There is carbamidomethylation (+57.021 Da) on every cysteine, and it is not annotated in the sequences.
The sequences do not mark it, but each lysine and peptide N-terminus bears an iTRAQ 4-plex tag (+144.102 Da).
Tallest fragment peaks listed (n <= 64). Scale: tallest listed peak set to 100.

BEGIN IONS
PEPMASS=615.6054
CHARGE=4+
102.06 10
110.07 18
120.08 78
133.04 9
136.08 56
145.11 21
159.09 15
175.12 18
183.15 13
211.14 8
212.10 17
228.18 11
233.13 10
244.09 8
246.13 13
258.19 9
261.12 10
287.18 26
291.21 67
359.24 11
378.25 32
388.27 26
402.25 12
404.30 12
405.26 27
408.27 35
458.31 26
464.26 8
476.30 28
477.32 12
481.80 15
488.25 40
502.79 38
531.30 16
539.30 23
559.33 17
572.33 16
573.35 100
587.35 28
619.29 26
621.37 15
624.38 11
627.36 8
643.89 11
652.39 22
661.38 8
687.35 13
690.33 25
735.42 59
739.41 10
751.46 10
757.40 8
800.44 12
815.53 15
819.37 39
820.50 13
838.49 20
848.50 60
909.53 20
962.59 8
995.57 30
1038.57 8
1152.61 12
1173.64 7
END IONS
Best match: KLGLDFPNLPYLIDGSHK
Estimated confidence: fairly high
Modifications: only the fixed ones; Monoisotopic mass: 2458.3950 Da; Intensity explained: 31%; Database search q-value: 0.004; Precursor neutral mass: 2458.392 Da; Cleavage: one end was not made by the enzyme; Order taken from the database: K1-D5, P7-N8, P10-L12, G15-H17
Interpreted peaks:
| m/z | ion |
|---|---|
| 110.07 | imm. H |
| 120.08 | imm. F |
| 136.08 | imm. Y |
| 145.11 | tag ion |
| 291.21 | y1 |
| 408.27 | b5²⁺ |
| 481.80 | b6²⁺ |
| 488.25 | int(NLPY) |
| 572.33 | y4 |
| 587.35 | b8²⁺ |
| 643.89 | b9²⁺ |
| 687.35 | y5 |
| 800.44 | y6 |
| 815.53 | b5 |
| 962.59 | b6 |
| 1173.64 | y9 |

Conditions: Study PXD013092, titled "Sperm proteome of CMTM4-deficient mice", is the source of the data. The specimen is from Mus musculus. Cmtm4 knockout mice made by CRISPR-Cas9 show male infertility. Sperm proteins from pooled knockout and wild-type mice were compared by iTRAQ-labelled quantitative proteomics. The sample: material: sperm; itraq mix: Cmtm4 knockout and wild type. Cleaved with trypsin. These spectra were measured on Q Exactive.